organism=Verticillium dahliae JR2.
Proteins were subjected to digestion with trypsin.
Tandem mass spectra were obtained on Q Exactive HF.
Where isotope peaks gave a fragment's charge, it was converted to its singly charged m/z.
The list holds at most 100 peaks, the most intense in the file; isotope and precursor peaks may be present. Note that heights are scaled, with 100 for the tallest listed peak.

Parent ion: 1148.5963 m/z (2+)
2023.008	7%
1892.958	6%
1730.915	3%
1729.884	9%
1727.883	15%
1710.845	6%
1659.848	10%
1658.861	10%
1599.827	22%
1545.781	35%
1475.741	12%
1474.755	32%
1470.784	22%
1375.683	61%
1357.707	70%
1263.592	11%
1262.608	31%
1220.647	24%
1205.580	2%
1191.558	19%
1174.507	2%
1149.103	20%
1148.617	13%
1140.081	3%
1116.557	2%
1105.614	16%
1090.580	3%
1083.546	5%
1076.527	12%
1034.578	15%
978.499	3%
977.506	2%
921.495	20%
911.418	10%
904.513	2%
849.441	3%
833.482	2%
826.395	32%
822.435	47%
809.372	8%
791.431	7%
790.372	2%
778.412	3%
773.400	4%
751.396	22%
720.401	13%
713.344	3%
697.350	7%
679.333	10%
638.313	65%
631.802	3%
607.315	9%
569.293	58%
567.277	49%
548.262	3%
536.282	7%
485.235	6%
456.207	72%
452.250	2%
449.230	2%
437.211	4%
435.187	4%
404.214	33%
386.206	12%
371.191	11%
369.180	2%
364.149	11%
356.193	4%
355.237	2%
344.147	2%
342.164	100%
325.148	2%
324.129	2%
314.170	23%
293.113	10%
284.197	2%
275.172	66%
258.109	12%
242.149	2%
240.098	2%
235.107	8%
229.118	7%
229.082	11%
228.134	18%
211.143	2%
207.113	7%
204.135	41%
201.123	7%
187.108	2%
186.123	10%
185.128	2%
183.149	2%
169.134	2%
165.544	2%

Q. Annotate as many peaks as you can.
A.
mz,ion
185.128,AL internal
186.123,y(2)-18
187.108,y(2)-17
201.123,DL-28 internal
204.135,y(2)
207.113,AY-28 internal
228.134,LN internal
229.082,b(2)
229.118,DL internal
235.107,AY internal
240.098,QE-18 internal
242.149,LQ internal
258.109,QE internal
275.172,y(3)
284.197,ALV internal
293.113,YE internal
314.170,a(3)
324.129,HDA internal
342.164,b(3)
356.193,NLQ internal
364.149,AYE internal
371.191,LQE internal
386.206,y(4)-18
404.214,y(4)
435.187,AYEA internal
437.211,IHDA internal
456.207,b(4)
485.235,NLQE internal
567.277,y(5)
569.293,b(5)
631.802,b(11)^2
638.313,y(6)
679.333,b(6)-18
697.350,b(6)
751.396,y(7)
773.400,b(14)^2
791.431,y(15)-18^2
809.372,b(7)-17
822.435,y(8)
826.395,b(7)
921.495,y(9)
1034.578,y(10)
1076.527,b(9)
1083.546,y(20)-17^2
1105.614,y(11)
1140.081,precursor-17^2
1191.558,b(10)
1220.647,y(12)
1262.608,b(11)
1357.707,y(13)
1375.683,b(12)
1470.784,y(14)
1474.755,b(13)
1545.781,b(14)
1599.827,y(15)
1658.861,b(15)
1710.845,y(16)-17
1727.883,y(16)
1729.884,b(16)
1892.958,b(17)

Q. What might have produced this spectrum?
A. (ac)-ADLNLQEIHDALVAIAYEAGK
How sure: 99%
Not ruled out: nothing close

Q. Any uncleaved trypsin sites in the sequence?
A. No missed cleavages.

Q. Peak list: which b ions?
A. b2, b3, b4, b5, b6, b7, b9, b10, b11, b12, b13, b14, b15, b16 and b17.

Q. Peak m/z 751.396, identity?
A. For m/z 751.396, the assignment is y(7): the last 7 residues (IAYEAGK), charge 1+.